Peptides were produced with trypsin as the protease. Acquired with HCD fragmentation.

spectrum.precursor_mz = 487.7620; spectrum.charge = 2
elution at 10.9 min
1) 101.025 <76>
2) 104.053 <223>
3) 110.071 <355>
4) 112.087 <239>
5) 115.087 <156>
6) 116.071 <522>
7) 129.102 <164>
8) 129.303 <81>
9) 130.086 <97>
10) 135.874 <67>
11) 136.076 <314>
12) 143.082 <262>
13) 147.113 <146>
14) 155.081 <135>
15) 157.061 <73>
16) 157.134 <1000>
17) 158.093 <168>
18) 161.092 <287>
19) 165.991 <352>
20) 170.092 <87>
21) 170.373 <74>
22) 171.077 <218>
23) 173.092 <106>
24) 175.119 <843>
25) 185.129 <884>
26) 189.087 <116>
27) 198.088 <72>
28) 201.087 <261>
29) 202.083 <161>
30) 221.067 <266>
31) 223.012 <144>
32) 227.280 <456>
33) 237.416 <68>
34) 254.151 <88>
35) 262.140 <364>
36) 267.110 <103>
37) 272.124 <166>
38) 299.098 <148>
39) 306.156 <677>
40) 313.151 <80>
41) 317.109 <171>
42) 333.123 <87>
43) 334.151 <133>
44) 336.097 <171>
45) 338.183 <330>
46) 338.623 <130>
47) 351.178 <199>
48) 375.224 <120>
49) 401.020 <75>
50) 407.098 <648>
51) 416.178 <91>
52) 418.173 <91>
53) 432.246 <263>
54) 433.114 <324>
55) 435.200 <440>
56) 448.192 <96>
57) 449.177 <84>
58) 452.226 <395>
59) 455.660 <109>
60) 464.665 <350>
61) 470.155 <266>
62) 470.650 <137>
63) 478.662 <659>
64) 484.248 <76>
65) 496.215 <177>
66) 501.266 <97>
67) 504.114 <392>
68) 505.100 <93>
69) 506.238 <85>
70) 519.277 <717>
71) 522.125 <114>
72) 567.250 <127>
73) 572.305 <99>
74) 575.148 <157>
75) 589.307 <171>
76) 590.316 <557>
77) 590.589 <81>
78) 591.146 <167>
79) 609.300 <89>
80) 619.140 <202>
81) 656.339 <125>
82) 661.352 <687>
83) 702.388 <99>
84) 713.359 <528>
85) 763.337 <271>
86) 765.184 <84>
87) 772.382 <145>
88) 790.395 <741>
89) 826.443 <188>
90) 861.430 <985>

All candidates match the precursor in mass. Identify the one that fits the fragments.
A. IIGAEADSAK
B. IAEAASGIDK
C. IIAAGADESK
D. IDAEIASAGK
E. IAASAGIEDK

B

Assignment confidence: very strong, 99%
What each peak is:
y1-H2O	129.102
y1-NH3	130.086
y1	147.113
a2	157.134
b2	185.129
y2	262.140
AEA internal	272.124
y3	375.224
y4	432.246
y5-H2O	501.266
y5	519.277
y6-H2O	572.305
y6	590.316
y7	661.352
y8-H2O	772.382
y8	790.395
y9	861.430